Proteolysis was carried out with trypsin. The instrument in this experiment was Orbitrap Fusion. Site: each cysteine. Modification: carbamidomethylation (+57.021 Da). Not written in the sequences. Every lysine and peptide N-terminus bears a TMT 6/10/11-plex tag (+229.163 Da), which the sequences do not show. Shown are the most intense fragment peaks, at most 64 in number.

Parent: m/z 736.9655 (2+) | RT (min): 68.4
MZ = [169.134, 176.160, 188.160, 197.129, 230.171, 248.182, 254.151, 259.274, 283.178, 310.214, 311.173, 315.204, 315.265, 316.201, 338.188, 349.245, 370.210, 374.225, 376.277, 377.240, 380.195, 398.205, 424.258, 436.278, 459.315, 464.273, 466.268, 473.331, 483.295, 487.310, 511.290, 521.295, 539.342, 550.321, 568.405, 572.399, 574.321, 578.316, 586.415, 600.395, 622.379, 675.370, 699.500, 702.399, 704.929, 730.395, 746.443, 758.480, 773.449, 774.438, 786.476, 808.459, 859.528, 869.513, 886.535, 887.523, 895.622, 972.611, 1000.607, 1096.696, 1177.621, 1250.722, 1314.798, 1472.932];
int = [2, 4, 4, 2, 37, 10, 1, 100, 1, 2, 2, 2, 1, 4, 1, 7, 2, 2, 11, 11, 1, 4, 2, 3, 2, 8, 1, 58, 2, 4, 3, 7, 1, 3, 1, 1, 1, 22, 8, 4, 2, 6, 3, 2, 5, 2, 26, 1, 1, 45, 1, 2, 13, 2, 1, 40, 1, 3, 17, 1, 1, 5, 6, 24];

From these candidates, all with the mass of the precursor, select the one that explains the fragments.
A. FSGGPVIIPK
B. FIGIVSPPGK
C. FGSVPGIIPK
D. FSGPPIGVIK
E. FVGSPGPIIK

Option A.

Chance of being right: 99%
Peak labels:
- y2, 473.331
- b6, 774.438
- b7, 887.523
- intact tag, 230.171
- a6, 746.443
- precursor, 1472.932
- b4, 578.316
- b8, 1000.607
- a7, 859.528
- b1, 377.240
- y1, 376.277
- y3, 586.415
- b2, 464.273
- a1, 349.245
- b3, 521.295
- b5, 675.370
- a2, 436.278
- a4, 550.321
- a8, 972.611
- y4, 699.500
- int. PVI, 310.214
- int. PV-28, 169.134
- int. PV, 197.129
- b7-18, 869.513
- int. GGPV, 311.173
- y9, 1096.696
- y6, 895.622
- int. GPV, 254.151
- y3-18, 568.405